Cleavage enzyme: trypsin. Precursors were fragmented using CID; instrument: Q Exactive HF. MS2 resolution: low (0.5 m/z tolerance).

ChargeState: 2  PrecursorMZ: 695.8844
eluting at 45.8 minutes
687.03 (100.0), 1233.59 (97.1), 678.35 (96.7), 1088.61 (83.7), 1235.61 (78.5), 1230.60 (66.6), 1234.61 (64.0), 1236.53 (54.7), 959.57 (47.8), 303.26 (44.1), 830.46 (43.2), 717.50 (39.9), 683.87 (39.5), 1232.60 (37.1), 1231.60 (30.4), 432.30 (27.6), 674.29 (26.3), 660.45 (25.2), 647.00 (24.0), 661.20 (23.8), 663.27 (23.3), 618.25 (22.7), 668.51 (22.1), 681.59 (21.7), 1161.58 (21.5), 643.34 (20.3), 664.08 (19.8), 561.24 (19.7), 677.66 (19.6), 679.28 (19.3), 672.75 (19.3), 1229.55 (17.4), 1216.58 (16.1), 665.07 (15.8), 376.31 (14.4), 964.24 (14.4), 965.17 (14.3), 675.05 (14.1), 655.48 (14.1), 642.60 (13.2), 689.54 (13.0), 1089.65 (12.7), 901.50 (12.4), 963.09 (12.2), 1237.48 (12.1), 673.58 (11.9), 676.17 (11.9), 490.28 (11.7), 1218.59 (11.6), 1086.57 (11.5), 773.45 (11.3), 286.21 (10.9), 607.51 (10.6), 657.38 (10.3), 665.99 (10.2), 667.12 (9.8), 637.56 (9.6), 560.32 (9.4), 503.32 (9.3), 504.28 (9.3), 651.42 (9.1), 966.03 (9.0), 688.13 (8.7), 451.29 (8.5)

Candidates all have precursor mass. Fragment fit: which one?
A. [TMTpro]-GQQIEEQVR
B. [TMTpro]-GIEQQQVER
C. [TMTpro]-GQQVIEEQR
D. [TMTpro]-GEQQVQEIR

[TMTpro]-GQQVIEEQR (C).

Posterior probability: 99%
Matched peaks:
- y2, 303.26
- y3, 432.30
- y4, 561.24
- y5, 674.29
- y6, 773.45
- y7, 901.50
- y7^2+, 451.29
- b2, 490.28
- b3, 618.25
- b4, 717.50
- b5, 830.46
- b6, 959.57
- b7, 1088.61
- b8, 1216.58
- y2-NH3, 286.21
- y5-NH3, 657.38
- parent-H2O^2+, 687.03
- b7 iso1, 1089.65